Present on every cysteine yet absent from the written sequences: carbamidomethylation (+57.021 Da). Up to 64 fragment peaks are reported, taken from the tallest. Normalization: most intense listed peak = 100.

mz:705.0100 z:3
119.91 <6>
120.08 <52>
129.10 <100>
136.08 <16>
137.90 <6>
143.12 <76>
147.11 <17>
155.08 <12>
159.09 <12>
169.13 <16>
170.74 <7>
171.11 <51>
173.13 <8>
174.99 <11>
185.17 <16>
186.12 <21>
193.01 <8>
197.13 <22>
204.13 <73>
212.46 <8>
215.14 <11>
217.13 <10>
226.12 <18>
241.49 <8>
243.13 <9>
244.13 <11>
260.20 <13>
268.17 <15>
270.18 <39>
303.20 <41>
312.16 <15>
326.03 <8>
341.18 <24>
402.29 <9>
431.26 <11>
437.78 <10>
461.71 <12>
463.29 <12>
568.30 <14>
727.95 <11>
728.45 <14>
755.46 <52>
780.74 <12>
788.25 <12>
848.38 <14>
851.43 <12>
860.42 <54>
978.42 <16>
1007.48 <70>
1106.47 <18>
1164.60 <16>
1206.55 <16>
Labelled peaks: 120.08 (immonium F), 129.10 (y1-H2O), 147.11 (y1), 186.12 (y2-H2O), 204.13 (y2), 217.13 (a2), 303.20 (y3), 312.16 (internal PVD), 431.26 (y4), 568.30 (y10^2+), 860.42 (y8), 1007.48 (y9)
Hits:
- FPVDFVTGDKFDENAQVGK | probable, 90%
PTMs: none
Chemical formula: C96H141N23O31
Calculated monoisotopic mass: 2112.0164 Da
Backbone bonds with an ion: 7 of 18
Residues the ladder does not order: F1-D9, D12-A15

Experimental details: Sampled organism(s): Homo sapiens. Dissociation method: HCD.